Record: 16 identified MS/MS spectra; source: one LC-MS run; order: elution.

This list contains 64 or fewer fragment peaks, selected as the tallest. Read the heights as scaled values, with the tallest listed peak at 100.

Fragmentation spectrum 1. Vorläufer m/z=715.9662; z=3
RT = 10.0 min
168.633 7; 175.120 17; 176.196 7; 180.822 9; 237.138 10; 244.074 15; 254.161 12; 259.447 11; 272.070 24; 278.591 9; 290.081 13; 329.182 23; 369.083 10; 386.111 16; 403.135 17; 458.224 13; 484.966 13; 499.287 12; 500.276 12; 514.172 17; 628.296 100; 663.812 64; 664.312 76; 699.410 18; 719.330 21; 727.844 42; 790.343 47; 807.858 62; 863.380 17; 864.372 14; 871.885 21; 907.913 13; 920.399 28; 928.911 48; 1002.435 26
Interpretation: EC(+57.02)NQC(+57.02)QAPRPDGGSGGGGGER (strong)
Mods: carbamidomethylation on C2 and carbamidomethylation on C5
Precursor error: +2.6 ppm
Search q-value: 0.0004
Ion assignments:
175.12 → y1
254.16 → internal-PR
272.07 → b2-18
290.08 → b2
386.11 → b3-18
514.17 → b4-18
628.30 → y14^2
663.81 → y15^2
664.31 → y15^2 iso1
719.33 → y16-17^2
727.84 → y16^2
790.34 → y10
807.86 → y17^2
863.38 → y18-17^2
871.89 → y18^2
920.40 → y19-17^2
928.91 → y19^2
1002.44 → y12

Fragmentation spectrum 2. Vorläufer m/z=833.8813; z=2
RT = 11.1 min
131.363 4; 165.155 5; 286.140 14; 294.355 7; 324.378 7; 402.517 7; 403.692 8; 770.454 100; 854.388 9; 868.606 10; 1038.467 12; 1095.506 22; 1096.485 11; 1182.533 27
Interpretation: GLDAQSGPSTSSGSNSSK (strong)
Mods: none
Precursor error: +2.3 ppm
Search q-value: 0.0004
Ion assignments:
286.14 → b3
854.39 → y9
1038.47 → y11
1095.51 → y12
1182.53 → y13

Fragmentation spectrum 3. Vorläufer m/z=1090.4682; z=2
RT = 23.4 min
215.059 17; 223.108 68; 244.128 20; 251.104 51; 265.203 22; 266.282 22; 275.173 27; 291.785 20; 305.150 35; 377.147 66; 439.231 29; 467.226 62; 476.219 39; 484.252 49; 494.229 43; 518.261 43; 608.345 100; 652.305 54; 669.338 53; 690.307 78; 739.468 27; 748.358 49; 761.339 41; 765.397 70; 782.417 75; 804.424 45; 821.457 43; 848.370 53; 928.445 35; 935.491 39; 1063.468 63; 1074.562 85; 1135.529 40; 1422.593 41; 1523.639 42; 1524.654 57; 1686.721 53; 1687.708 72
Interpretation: SYSGVYTC(+57.02)QATNSAGDNEQK (very strong)
Mods: carbamidomethylation on C8
Precursor error: +4.3 ppm
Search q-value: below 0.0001
Ion assignments:
223.11 → a2
244.13 → internal-SGV
251.10 → b2
275.17 → y2
377.15 → b4-18
476.22 → b5-18
494.23 → b5
518.26 → y4
690.31 → y6
761.34 → y7
848.37 → y8
1063.47 → y10
1422.59 → y13
1523.64 → y14
1524.65 → y14 iso1
1686.72 → y15

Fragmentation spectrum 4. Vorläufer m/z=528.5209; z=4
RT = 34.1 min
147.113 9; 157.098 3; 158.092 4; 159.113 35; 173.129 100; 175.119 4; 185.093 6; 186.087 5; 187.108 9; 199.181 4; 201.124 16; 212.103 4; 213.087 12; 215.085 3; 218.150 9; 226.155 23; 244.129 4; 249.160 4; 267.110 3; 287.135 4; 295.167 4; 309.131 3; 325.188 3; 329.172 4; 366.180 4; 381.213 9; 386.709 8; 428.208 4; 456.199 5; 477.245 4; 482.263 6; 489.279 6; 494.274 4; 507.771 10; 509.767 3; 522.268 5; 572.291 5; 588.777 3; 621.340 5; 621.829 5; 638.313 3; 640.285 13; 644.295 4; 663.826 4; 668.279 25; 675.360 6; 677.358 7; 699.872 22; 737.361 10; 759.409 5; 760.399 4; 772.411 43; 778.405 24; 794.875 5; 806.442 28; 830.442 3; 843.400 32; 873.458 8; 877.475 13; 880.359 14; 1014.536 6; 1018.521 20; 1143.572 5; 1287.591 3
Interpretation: TVPKPDFGGGHPDPNLTYAK (very strong)
Mods: none
Precursor error: +2.9 ppm
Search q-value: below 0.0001
Ion assignments:
147.11 → y1
173.13 → a2
201.12 → b2
218.15 → y2
309.13 → internal-GGGH
325.19 → internal-PNL
381.21 → y3
482.26 → y4
509.77 → y9^2
638.31 → internal-PDPNLT
663.83 → y13^2
737.36 → y14^2
794.88 → y15^2
806.44 → y7
843.40 → y16^2
1018.52 → y9

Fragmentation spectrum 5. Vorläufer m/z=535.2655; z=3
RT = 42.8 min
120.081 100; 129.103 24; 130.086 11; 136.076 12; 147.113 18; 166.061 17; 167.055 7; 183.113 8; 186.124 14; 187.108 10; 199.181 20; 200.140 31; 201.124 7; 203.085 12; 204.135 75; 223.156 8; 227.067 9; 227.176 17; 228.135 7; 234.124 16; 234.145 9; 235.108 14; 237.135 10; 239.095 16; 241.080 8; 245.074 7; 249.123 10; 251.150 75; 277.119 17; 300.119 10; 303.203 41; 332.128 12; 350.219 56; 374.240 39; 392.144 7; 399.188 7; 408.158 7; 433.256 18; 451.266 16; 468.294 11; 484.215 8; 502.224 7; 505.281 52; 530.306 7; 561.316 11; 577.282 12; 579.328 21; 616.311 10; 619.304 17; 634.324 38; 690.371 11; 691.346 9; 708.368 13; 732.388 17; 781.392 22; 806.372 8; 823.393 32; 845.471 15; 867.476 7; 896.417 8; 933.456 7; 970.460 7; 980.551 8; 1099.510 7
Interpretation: IHVTQEDFEMAVGK (very strong)
Mods: none
Precursor error: +2.2 ppm
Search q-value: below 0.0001
Ion assignments:
120.08 → imm(F)
129.10 → y1-18
130.09 → y1-17
147.11 → y1
183.11 → internal-VT-18
186.12 → y2-18
187.11 → y2-17
201.12 → internal-VT
203.09 → internal-MA
204.14 → y2
223.16 → a2
228.14 → internal-AVG
237.14 → internal-HV
249.12 → internal-FE-28
251.15 → b2
277.12 → internal-FE
303.20 → y3
332.13 → internal-EMA
350.22 → b3
374.24 → y4
392.14 → internal-EDF
408.16 → internal-FEM
433.26 → b4-18
451.27 → b4
505.28 → y5
561.32 → b5-18
579.33 → b5
616.31 → y6-18
634.32 → y6
691.35 → b6-17
708.37 → b6
781.39 → y7
806.37 → b7-17
823.39 → b7
896.42 → y8
970.46 → b8
1099.51 → b9
Probably co-isolated: QSASQVANEIDDISK/3 at m/z 535.60, with y2 234.15, b5 502.22, y5 577.28, y6 690.37, y8 933.46

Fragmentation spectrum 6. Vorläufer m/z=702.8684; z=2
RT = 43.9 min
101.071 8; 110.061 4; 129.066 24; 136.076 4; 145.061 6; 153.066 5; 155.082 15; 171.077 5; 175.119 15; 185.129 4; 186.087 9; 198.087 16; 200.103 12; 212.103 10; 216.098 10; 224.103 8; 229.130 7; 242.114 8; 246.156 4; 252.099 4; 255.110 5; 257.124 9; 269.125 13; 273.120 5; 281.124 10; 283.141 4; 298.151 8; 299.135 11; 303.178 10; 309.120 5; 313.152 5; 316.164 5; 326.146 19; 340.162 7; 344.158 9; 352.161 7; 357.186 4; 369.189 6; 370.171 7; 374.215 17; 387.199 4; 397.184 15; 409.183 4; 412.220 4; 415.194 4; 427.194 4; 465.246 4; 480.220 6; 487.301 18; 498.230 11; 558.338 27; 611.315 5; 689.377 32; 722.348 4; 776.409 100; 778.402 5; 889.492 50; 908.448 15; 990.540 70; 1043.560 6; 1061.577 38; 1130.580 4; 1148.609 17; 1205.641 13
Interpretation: AGAGSATLSMALAGAR (very strong)
Mods: none
Precursor error: +2.2 ppm
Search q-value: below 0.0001
Ion assignments:
101.07 → a2
129.07 → b2
145.06 → internal-GS
175.12 → y1
185.13 → internal-AL
186.09 → internal-GAG
198.09 → internal-AGS-18
200.10 → b3
216.10 → internal-AGS
229.13 → y2-17
246.16 → y2
257.12 → b4
273.12 → internal-GAGS
303.18 → y3
316.16 → a5
326.15 → b5-18
344.16 → b5
357.19 → y4-17
374.22 → y4
387.20 → a6
397.18 → b6-18
415.19 → b6
487.30 → y5
498.23 → b7-18
558.34 → y6
611.32 → b8-18
689.38 → y7
776.41 → y8
889.49 → y9
990.54 → y10
1043.56 → y11-18
1061.58 → y11
1148.61 → y12
1205.64 → y13

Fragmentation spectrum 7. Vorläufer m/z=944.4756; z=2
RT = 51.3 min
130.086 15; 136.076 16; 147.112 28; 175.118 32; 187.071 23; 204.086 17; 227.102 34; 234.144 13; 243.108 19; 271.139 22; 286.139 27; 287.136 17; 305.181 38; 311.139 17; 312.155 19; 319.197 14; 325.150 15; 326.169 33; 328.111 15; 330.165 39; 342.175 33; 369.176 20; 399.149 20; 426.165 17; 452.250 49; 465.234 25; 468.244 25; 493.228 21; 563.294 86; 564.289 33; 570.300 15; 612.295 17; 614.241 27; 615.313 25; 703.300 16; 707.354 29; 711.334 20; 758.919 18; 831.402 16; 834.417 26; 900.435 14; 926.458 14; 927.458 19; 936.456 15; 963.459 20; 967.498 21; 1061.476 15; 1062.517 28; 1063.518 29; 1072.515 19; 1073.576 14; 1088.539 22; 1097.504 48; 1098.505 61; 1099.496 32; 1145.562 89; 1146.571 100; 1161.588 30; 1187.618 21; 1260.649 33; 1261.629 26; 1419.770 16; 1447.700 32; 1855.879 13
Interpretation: VNGAVWDLDRPFEGNAK (strong)
Mods: none
Precursor error: +4.8 ppm
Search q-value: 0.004
Ion assignments:
130.09 → y1-17
147.11 → y1
271.14 → b3
325.15 → b4-17
342.18 → b4
1146.57 → y10
1261.63 → y11
1447.70 → y12

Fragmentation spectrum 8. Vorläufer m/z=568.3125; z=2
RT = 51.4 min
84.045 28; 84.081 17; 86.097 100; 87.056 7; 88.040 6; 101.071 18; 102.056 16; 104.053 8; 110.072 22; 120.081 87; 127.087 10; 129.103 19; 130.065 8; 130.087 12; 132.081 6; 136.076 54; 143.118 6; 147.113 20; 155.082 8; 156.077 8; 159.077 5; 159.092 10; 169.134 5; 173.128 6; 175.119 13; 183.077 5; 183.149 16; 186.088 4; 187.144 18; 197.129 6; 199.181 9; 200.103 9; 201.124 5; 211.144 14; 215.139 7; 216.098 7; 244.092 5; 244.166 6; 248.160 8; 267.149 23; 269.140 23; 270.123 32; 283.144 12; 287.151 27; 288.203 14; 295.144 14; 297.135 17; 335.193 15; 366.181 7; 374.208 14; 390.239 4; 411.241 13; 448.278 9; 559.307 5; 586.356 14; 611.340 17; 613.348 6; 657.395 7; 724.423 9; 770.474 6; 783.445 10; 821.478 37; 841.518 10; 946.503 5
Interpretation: QWPLYLSTK (very strong)
Mods: none
Precursor error: +2.7 ppm
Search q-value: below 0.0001
Ion assignments:
84.05 → imm(Q-17)
84.08 → imm(K-17)
86.10 → imm(L/I)
101.07 → a1
129.10 → y1-18
130.09 → y1-17
136.08 → imm(Y)
147.11 → y1
159.09 → imm(W)
248.16 → y2
287.15 → a2
297.14 → b2-18
335.19 → y3
374.21 → internal-PLY
390.24 → internal-LYL
411.24 → y7^2
448.28 → y4
559.31 → precursor-18^2
611.34 → y5
724.42 → y6
821.48 → y7

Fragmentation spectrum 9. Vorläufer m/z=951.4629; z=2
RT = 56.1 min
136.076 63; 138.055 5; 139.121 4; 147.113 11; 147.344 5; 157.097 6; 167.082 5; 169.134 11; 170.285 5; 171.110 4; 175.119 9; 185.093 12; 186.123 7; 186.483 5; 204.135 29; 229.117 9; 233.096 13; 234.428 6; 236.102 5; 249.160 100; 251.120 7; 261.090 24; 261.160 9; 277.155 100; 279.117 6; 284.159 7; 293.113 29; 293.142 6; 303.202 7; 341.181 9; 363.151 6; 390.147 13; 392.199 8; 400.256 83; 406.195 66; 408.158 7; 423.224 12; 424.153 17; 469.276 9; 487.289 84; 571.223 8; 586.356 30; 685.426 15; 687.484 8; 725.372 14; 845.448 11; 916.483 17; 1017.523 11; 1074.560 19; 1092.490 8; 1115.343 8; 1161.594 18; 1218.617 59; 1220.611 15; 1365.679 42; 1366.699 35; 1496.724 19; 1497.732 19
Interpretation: LYEMFGSGTAC(+57.02)VVSPVGK (very strong)
Mods: carbamidomethylation on C11
Precursor error: +2.6 ppm
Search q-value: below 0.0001
Ion assignments:
136.08 → imm(Y)
147.11 → y1
157.10 → internal-VG
167.08 → internal-SP-18
185.09 → internal-SP
186.12 → y2-18
204.14 → y2
233.10 → internal-EM-28
249.16 → a2
251.12 → internal-MF-28
261.09 → internal-EM
277.16 → b2
279.12 → internal-MF
284.16 → internal-VSP
293.11 → internal-YE
303.20 → y3
341.18 → internal-SPVG
390.15 → internal-GTAC(+57.02)
400.26 → y4
406.20 → b3
408.16 → internal-EMF
424.15 → internal-YEM
469.28 → y5-18
487.29 → y5
571.22 → internal-YEMF
586.36 → y6
685.43 → y7
845.45 → y8
916.48 → y9
1017.52 → y10
1074.56 → y11
1161.59 → y12
1218.62 → y13
1365.68 → y14
1496.72 → y15
1497.73 → y15 iso1

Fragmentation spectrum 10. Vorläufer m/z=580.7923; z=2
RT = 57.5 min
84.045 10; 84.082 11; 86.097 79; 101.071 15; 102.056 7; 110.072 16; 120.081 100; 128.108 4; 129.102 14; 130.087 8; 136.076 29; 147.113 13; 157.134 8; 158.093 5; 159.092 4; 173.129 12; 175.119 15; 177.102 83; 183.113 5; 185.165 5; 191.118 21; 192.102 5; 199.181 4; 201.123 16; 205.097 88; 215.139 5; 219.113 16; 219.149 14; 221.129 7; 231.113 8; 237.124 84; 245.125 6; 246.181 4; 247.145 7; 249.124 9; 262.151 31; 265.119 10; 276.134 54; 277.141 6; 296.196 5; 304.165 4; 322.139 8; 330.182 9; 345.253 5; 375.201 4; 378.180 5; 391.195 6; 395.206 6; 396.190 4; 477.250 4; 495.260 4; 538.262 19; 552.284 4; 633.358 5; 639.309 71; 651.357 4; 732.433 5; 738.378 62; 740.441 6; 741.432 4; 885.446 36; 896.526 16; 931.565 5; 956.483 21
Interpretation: GFAFVTFESR (very strong)
Mods: none
Precursor error: +3.3 ppm
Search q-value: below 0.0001
Ion assignments:
84.05 → imm(E-18)
102.06 → imm(E)
120.08 → imm(F)
158.09 → y1-17
173.13 → internal-VT-28
175.12 → y1
177.10 → a2
183.11 → internal-VT-18
191.12 → internal-FA-28
201.12 → internal-VT
205.10 → b2
219.11 → internal-FA
219.15 → internal-FV-28
221.13 → internal-TF-28
231.11 → internal-TF-18
245.13 → y2-17
247.15 → internal-FV
249.12 → internal-TF
262.15 → y2
276.13 → b3
391.20 → y3
495.26 → internal-FVTF
538.26 → y4
552.28 → y9^2
639.31 → y5
738.38 → y6
885.45 → y7
956.48 → y8

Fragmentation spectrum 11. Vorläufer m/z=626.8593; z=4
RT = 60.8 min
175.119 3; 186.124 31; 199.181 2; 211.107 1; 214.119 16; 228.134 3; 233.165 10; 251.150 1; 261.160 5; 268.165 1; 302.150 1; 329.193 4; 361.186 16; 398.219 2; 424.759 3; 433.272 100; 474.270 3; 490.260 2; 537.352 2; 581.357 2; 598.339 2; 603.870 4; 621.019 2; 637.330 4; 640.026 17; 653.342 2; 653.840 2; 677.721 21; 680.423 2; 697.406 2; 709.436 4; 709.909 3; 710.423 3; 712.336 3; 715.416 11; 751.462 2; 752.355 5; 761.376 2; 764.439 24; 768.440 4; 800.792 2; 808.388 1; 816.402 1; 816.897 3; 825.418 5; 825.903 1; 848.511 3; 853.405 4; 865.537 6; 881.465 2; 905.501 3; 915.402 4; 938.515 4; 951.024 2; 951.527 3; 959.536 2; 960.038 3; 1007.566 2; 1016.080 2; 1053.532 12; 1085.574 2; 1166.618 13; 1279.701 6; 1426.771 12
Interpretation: NVFIIGATNRPDIIDPAVLRPGR (very strong)
Mods: none
Precursor error: +2.3 ppm
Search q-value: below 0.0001
Ion assignments:
175.12 → y1
186.12 → a2
214.12 → b2
233.17 → internal-FI-28
261.16 → internal-FI
268.17 → internal-PAV
329.19 → y3
361.19 → b3
424.76 → y8-17^2
433.27 → y8^2
474.27 → b4
537.35 → internal-PAVLR
581.36 → y5-17
603.87 → y11^2
621.02 → y17^3
640.03 → y18^3
677.72 → y19^3
680.42 → y6-17
697.41 → b7-18
709.91 → y13^2
715.42 → b7
751.46 → y7-17
764.44 → y21^3
848.51 → y8-17
865.54 → y8
951.02 → y18-17^2
951.53 → y18-17^2 iso1
959.54 → y18^2
960.04 → y18^2 iso1
1007.57 → y19-17^2
1016.08 → y19^2

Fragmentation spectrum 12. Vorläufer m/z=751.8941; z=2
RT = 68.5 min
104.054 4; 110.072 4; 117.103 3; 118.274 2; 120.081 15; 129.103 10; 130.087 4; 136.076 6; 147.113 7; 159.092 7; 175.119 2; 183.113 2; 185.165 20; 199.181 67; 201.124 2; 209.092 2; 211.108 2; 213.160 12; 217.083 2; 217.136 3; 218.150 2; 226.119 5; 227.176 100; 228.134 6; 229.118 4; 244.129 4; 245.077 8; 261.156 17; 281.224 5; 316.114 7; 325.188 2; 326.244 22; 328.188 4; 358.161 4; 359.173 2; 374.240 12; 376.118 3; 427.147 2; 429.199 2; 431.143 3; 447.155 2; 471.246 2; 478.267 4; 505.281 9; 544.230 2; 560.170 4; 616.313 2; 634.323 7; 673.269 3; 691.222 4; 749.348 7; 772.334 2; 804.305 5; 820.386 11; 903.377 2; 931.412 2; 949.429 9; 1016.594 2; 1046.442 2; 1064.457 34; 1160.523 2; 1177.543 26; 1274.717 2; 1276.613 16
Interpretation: LLVLDEADEMLNK (very strong)
Mods: none
Precursor error: +2.6 ppm
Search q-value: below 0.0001
Ion assignments:
104.05 → imm(M)
129.10 → y1-18
130.09 → y1-17
147.11 → y1
185.17 → internal-LV-28
199.18 → a2
201.12 → internal-LD-28
213.16 → internal-LV
217.08 → internal-DE-28
227.18 → b2
228.13 → internal-LN
229.12 → internal-LD
244.13 → y2-17
245.08 → internal-DE
261.16 → y2
316.11 → internal-DEA
326.24 → b3
328.19 → internal-VLD
358.16 → internal-LDE
359.17 → internal-MLN
374.24 → y3
376.12 → internal-DEM
429.20 → internal-LDEA
431.14 → internal-DEAD
447.16 → internal-ADEM
505.28 → y4
616.31 → y5-18
634.32 → y5
749.35 → y6
820.39 → y7
931.41 → y8-18
949.43 → y8
1046.44 → y9-18
1064.46 → y9
1160.52 → y10-17
1177.54 → y10
1276.61 → y11

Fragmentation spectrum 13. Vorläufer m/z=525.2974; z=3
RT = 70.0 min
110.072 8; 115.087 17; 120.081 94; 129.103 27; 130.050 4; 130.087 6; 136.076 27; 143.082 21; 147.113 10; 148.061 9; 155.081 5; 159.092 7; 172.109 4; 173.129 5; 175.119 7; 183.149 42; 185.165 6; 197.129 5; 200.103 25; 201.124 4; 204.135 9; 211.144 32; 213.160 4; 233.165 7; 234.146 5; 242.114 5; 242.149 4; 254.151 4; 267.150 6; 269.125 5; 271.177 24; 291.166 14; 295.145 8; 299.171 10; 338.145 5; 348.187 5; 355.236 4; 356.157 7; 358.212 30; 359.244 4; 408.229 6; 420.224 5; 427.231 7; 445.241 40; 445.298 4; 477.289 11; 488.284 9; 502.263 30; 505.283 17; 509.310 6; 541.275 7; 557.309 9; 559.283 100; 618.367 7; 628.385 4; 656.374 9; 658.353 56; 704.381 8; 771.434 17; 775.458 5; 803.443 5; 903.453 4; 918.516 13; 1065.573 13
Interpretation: AAGVPIFFIVGGPGSGK (very strong)
Mods: none
Precursor error: +2.5 ppm
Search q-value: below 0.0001
Ion assignments:
115.09 → a2
120.08 → imm(F)
129.10 → y1-18
130.09 → y1-17
143.08 → b2
147.11 → y1
155.08 → internal-GP
172.11 → a3
183.15 → internal-PI-28
185.17 → internal-IV-28
197.13 → internal-VP
200.10 → b3
204.14 → y2
211.14 → internal-PI
213.16 → internal-IV
242.11 → internal-PGS
254.15 → internal-GVP
267.15 → internal-FF-28
269.13 → internal-GGPG
271.18 → a4
291.17 → y3
295.15 → internal-FF
299.17 → b4
348.19 → y4
358.21 → internal-PIF
408.23 → internal-IFF
427.23 → y5-18
445.24 → y5
502.26 → y6
505.28 → internal-PIFF
509.31 → b6
541.28 → y7-18
559.28 → y7
618.37 → internal-PIFFI
628.39 → a7
656.37 → b7
658.35 → y8
771.43 → y9
803.44 → b8
918.52 → y10
1065.57 → y11

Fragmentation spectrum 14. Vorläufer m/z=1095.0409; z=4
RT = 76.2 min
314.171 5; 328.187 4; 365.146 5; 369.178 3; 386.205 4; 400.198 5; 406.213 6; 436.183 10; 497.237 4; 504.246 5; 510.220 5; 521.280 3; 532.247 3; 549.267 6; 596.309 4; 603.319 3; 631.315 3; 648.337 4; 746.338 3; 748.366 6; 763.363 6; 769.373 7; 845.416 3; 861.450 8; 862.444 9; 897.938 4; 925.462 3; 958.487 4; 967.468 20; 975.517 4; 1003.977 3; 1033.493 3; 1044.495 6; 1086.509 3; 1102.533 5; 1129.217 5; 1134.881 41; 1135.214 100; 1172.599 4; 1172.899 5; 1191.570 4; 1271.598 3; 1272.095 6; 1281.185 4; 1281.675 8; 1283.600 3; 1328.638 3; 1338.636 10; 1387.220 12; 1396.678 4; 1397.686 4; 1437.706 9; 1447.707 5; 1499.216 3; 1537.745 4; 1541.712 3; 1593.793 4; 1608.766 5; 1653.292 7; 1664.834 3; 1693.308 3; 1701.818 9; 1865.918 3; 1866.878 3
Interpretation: YSNALVDVLPPEADSSIQMLRPDEKPDISYGDIGGLDMQK (strong)
Mods: none
Precursor error: +3.5 ppm
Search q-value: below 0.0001
Ion assignments:
314.17 → internal-VDV
328.19 → internal-LVD
365.15 → b3
386.21 → internal-SNAL
406.21 → y3
436.18 → b4
510.22 → internal-PPEAD
532.25 → b5-17
549.27 → b5
631.32 → b6-17
648.34 → b6
746.34 → b7-17
748.37 → y7
763.36 → b7
861.45 → y8
958.49 → b9-17
975.52 → b9
1033.49 → y10
1102.53 → y30^3
1134.88 → y31^3
1135.21 → y31^3 iso1
1172.90 → b32^3
1283.60 → y12
1396.68 → y13
1397.69 → y13 iso1
1608.77 → y15
1653.29 → y30^2
1693.31 → y31-17^2
1701.82 → y31^2
1865.92 → y17

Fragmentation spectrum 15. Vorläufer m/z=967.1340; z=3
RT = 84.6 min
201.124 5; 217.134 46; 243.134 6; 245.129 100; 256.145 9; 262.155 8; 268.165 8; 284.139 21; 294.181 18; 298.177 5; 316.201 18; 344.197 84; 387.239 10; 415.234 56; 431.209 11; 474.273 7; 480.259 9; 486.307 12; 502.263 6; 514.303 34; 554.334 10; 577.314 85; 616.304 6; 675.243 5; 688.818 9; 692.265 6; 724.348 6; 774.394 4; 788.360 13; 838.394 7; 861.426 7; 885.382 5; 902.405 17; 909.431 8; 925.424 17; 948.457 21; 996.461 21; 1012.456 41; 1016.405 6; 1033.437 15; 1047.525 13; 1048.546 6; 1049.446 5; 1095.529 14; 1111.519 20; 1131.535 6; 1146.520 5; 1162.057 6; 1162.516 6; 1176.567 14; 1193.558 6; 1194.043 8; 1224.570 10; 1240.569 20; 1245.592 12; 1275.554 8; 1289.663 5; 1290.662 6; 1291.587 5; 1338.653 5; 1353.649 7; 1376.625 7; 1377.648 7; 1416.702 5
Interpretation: AVPFVPISGFNGDNMLEVSSNM(+15.99)PWFK (very strong)
Mods: oxidation on M22
Precursor error: +2.8 ppm
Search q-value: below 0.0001
Ion assignments:
268.17 → b3
294.18 → y2
298.18 → internal-PIS
344.20 → internal-VPF
387.24 → a4
415.23 → b4
431.21 → internal-PWF
480.26 → y3
486.31 → a5
502.26 → internal-PISGF
514.30 → b5
554.33 → internal-PFVPI
577.31 → y4
724.35 → y5
774.39 → y6-64
838.39 → y6
861.43 → y7-64
925.42 → y7
948.46 → y8-64
1012.46 → y8
1047.53 → y9-64
1111.52 → y9
1176.57 → y10-64
1240.57 → y10
1353.65 → y11

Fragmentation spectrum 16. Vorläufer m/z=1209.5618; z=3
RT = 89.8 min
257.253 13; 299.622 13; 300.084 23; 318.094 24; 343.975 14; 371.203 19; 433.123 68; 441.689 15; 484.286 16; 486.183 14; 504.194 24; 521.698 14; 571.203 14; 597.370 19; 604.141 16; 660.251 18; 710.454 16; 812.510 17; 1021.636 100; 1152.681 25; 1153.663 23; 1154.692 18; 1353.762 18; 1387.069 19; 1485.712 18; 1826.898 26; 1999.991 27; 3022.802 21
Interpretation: DSDDVGAGDQGIMFGYATDETEEAMPLTLLLSHK (strong)
Mods: none
Precursor error: +5.4 ppm
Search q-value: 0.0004
Ion assignments:
300.08 → b3-18
318.09 → b3
371.20 → y3
433.12 → b4
484.29 → y4
571.20 → b6-18
597.37 → y5
660.25 → b7
710.45 → y6
1021.64 → y9
1152.68 → y10
1826.90 → y16

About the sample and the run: Enzyme: trypsin. Method used for fragmentation: HCD.